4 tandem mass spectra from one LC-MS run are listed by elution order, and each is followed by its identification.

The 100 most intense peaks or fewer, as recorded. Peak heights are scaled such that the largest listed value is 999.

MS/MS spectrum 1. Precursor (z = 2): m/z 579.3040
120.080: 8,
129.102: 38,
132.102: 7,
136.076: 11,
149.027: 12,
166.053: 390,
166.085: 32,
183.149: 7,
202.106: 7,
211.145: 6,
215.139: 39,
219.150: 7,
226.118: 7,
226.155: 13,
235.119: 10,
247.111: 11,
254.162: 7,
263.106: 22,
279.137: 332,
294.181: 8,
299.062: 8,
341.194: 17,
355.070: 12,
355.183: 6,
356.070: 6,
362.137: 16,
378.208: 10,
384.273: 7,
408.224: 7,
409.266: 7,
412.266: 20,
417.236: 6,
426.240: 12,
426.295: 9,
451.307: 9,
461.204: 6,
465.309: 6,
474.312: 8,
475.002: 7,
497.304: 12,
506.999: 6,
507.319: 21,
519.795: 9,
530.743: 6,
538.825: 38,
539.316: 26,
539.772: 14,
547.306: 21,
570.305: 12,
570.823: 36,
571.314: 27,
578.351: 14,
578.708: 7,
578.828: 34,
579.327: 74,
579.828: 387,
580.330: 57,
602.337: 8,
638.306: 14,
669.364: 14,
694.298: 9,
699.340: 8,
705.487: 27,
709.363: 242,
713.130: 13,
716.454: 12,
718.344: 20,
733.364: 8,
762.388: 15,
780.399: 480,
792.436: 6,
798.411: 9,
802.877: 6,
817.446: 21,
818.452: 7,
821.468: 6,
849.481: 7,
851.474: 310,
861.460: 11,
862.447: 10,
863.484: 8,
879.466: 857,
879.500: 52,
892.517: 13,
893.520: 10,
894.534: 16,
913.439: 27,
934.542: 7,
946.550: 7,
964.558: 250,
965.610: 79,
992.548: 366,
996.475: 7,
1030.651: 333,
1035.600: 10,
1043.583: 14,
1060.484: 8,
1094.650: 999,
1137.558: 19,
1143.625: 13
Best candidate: SPRVPGDAVIM[Oxidation]
Certainty: 98%
Calculated mass: 1156.5910 Da
Intensity explained: 54%
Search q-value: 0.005
Protein's organism: Homo sapiens
Precursor neutral mass: 1156.593 Da
Fragment annotation: {"166.053": "y1", "215.139": "y2-64", "254.162": "internal PR", "279.137": "y2", "341.194": "b3", "355.183": "b7(2+)", "378.208": "y3", "547.306": "precursor-64(2+)", "709.363": "b7", "718.344": "y7", "762.388": "b8-18", "780.399": "b8", "851.474": "a9", "861.460": "b9-18", "862.447": "b9-17", "879.466": "b9", "964.558": "a10", "992.548": "b10"}
Probable second peptide in the scan: VM[Oxidation]DVQYNKF [z=2] - y1 166.085, b2 247.111, y2 294.181, b3 362.137, y3 408.224, b4 461.204, y6 798.411, y7 913.439

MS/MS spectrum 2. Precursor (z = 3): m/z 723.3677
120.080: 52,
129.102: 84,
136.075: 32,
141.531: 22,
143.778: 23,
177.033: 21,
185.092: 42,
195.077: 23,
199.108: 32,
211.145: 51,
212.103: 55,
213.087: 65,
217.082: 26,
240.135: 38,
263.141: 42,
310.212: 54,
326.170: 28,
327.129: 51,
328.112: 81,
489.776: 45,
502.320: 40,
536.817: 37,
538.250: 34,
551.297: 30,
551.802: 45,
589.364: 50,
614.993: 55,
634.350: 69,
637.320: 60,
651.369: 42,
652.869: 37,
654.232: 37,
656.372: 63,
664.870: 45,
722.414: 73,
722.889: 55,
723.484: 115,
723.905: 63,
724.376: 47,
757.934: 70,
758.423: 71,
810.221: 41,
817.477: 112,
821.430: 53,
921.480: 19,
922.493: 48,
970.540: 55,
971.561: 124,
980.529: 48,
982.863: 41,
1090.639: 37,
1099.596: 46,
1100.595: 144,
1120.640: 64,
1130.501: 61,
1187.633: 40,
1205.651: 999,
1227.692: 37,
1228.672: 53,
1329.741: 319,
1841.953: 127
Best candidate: DPNPDDPLVPEIARIYKTD
Certainty: 90%
Calculated mass: 2167.0797 Da
Intensity explained: 41%
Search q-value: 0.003
Precursor neutral mass: 2167.081 Da
Fragment annotation: {"136.075": "imm Y", "185.092": "a2", "195.077": "b2-18", "213.087": "b2", "217.082": "y2-18", "310.212": "internal PLV", "326.170": "internal DPL", "327.129": "b3", "328.112": "internal PDD", "538.250": "internal PDDPL", "637.320": "internal PDDPLV", "652.869": "y11(2+)", "654.232": "b6", "757.934": "y13(2+)", "921.480": "y16(2+)", "1187.633": "y10-18", "1205.651": "y10", "1841.953": "y16"}

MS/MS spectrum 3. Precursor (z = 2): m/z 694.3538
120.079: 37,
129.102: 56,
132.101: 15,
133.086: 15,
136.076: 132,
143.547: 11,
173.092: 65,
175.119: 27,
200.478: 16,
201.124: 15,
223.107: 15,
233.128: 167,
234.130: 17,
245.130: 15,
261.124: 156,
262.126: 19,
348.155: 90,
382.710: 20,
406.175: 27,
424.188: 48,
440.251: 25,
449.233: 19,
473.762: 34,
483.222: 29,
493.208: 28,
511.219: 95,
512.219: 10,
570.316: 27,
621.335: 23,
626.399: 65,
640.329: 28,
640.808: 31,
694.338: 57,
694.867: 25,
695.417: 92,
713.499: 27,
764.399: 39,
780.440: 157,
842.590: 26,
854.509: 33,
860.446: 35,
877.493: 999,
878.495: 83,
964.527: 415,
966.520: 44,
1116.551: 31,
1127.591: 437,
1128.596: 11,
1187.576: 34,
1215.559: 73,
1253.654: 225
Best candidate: YPYSPPTFRFL
Certainty: 95%
Calculated mass: 1386.6972 Da
Intensity explained: 71%
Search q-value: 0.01
Protein's organism: Homo sapiens
Precursor neutral mass: 1386.693 Da
Fragment annotation: {"120.079": "imm F", "132.101": "y1", "136.076": "imm Y", "233.128": "a2", "234.130": "a2 13C", "261.124": "b2", "262.126": "b2 13C", "348.155": "internal PYS", "406.175": "b3-18", "424.188": "b3", "473.762": "y8-18(2+)", "483.222": "a4", "493.208": "b4-18", "511.219": "b4", "512.219": "b4 13C", "780.440": "y6", "877.493": "y7", "878.495": "y7 13C", "964.527": "y8", "1127.591": "y9", "1128.596": "y9 13C"}

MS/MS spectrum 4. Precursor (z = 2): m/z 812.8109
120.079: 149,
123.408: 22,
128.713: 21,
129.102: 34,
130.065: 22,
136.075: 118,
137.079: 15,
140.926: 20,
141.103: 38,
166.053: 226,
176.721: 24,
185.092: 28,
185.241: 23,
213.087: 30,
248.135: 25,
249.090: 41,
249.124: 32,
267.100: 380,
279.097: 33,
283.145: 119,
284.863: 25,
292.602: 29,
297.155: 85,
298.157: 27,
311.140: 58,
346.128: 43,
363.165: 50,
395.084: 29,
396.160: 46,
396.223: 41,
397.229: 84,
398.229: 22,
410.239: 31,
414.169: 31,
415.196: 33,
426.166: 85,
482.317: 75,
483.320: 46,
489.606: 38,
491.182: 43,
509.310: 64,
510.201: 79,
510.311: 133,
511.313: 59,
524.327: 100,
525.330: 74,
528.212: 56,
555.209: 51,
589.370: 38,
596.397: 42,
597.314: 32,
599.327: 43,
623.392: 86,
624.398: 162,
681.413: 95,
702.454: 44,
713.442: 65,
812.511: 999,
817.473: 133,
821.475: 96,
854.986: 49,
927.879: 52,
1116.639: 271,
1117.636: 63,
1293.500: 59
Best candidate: FYDETYDYGGFTM[Oxidation]
Certainty: 99%
Calculated mass: 1623.6075 Da
Intensity explained: 29%
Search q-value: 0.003
Protein's organism: Homo sapiens
Precursor neutral mass: 1623.607 Da
Fragment annotation: {"120.079": "imm F", "136.075": "imm Y", "137.079": "imm Y 13C", "166.053": "y1", "249.090": "y2-18", "267.100": "y2", "283.145": "a2", "311.140": "b2", "363.165": "internal GGFT", "396.160": "y3-18", "414.169": "y3", "426.166": "b3", "510.201": "y5-18", "528.212": "y5", "555.209": "b4"}

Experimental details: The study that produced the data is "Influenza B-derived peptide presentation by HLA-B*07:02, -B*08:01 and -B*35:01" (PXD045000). The sample material stems from Homo sapiens. Conditions of this sample: strain: C1R.B*07:02; material: B-lymphoblastoid cells; genotype: transfected with HLA-B*07:02; treatment: uninfected; extract: HLA class I peptides immunopurified with W6/32 antibody; fraction: pool 7. A protease was not used on the sample before the peptides were measured. Mass spectrometer: Q Exactive.